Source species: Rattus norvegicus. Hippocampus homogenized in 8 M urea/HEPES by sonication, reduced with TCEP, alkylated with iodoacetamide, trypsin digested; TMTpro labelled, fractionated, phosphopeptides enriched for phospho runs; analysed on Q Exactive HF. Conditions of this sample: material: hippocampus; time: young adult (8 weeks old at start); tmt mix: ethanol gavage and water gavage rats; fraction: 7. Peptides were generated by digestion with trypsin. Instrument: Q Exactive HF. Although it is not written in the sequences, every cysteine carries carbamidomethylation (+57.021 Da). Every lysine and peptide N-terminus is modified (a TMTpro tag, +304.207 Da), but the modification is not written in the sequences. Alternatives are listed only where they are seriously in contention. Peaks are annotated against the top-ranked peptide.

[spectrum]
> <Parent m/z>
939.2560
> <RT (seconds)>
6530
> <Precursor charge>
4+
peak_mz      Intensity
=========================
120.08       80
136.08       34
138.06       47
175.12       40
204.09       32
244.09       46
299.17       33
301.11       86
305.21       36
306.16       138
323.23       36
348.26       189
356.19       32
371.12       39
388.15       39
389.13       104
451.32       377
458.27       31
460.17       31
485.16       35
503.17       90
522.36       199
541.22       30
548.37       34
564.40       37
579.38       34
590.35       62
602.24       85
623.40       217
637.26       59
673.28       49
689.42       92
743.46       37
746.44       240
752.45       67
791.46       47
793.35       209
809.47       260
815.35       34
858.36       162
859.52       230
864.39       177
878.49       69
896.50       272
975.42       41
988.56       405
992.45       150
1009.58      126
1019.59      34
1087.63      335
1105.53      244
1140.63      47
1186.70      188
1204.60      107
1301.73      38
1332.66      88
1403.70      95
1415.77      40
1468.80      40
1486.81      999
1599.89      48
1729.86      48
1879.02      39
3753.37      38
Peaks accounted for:
- y1, 175.12
- y2, 306.16
- y5, 637.26
- y7, 793.35
- y8, 864.39
- y9, 992.45
- y10, 1105.53
- y11, 1204.60
- y12, 1332.66
- y13, 1403.70
- y17, 1729.86
- b3, 590.35
- b4, 689.42
- b5, 746.44
- b6, 859.52
- b7, 988.56
- b8, 1087.63
- b9, 1186.70
- b10, 1301.73
- b11, 1415.77
- b12, 1486.81
- b13, 1599.89
- y9-NH3, 975.42
- b12-H2O, 1468.80
- int NAL, 299.17
- int DNA, 301.11
- int QAGV, 356.19
- cleaved tag, 305.21
Likeliest peptide: GLDVGLEVVDNALLALQGPTAAQVLQAGVTDDMR [99%]
Modified residues: only the fixed ones
Molecular formula: C156[13C]7H274N42[15N]2O54S
Calculated monoisotopic mass: 3752.9943 Da
Intensity explained: 58%
Protein's organism: Rattus norvegicus
Observed mass: 3752.995 Da